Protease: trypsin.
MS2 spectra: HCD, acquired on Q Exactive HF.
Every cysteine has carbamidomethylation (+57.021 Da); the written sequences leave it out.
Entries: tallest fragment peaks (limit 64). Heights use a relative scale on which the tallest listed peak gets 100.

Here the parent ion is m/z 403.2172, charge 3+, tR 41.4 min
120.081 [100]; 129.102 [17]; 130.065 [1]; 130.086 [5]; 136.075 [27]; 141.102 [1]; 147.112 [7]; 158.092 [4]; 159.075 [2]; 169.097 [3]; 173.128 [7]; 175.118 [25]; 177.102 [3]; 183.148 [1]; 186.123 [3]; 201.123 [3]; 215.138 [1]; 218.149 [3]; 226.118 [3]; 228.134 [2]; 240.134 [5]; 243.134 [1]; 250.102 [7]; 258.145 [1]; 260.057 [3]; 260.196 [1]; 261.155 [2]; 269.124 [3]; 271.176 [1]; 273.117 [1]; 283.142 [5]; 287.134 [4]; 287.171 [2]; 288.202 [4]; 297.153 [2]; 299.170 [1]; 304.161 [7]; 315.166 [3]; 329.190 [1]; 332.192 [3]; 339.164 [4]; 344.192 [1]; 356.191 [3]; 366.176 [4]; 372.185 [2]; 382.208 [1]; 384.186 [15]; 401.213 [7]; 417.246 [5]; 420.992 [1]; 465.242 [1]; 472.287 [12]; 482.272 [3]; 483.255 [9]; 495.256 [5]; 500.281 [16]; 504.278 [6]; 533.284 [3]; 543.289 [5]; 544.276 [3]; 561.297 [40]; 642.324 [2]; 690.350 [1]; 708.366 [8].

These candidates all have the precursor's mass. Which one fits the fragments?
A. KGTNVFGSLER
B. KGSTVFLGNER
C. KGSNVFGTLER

Choice A (KGTNVFGSLER). Matched b and y ion counts: 10 for A, 3 for B and 5 for C.

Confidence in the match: very strong
Peak labels:
- 120.081: Imm-F
- 158.092: y1-NH3+
- 159.075: int(GT)
- 169.097: b2-NH3+
- 173.128: int(SL-CO)
- 175.118: y1+
- 186.123: b2+
- 201.123: int(SL)
- 215.138: int(LE-CO)
- 240.134: int(GSL-H2O)
- 243.134: int(LE)
- 258.145: int(GSL)
- 273.117: int(GTN)
- 287.134: y2-NH3+
- 287.171: b3+
- 297.153: int(TNV-H2O)
- 304.161: y2+
- 315.166: int(TNV)
- 372.185: int(GTNV)
- 384.186: b4-NH3+
- 401.213: b4+
- 417.246: y3+
- 472.287: a5+
- 482.272: b5-H2O+
- 483.255: b5-NH3+
- 500.281: b5+
- 504.278: y4+
- 543.289: y5-H2O+
- 544.276: y5-NH3+
- 561.297: y5+
- 690.350: y6-H2O+
- 708.366: y6+